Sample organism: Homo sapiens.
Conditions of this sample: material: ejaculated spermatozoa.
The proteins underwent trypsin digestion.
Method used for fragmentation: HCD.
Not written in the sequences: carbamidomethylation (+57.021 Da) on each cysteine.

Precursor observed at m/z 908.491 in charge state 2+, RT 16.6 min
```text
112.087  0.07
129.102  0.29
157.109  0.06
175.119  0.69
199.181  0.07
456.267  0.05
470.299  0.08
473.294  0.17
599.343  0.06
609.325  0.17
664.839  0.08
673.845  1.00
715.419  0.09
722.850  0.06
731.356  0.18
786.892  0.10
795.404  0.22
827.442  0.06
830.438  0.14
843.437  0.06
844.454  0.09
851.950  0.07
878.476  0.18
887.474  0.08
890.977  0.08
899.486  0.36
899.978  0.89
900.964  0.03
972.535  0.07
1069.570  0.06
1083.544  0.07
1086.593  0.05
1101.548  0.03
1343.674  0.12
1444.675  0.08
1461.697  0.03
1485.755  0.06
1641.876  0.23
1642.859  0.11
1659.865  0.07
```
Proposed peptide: ILKDEMNKEIEAARR
Confidence: near certain
Alternative assignments: -
Mods: none; Bond coverage: 11 of 14; Protein: Outer dense fiber protein 2 (ODF2, Q5BJF6); Protein positions: 573-587
Peak assignments: 175.119 = y1+, 473.294 = y4+, 715.419 = y6+, 844.454 = y7+, 1086.593 = y9+, 609.325 = y10++, 673.845 = y11++, 1461.697 = y12+, 731.356 = y12++, 795.404 = y13++, 851.950 = y14++, 470.299 = b4+, 599.343 = b5+, 972.535 = b8+, 1101.548 = b9+, 1343.674 = b11+, 1485.755 = b13+, 1641.876 = b14+, 157.109 = y1-H2O+, 456.267 = y4-NH3+, 827.442 = y7-NH3+, 1069.570 = y9-NH3+, 664.839 = y11-H2O++, 1444.675 = y12-NH3+, 722.850 = y12-NH3++, 786.892 = y13-NH3++, 843.437 = y14-NH3++, 1083.544 = b9-H2O+, 199.181 = a2+, 899.486 = p-H2O++, 899.978 = p-NH3++, 112.087 = R-NH3 immonium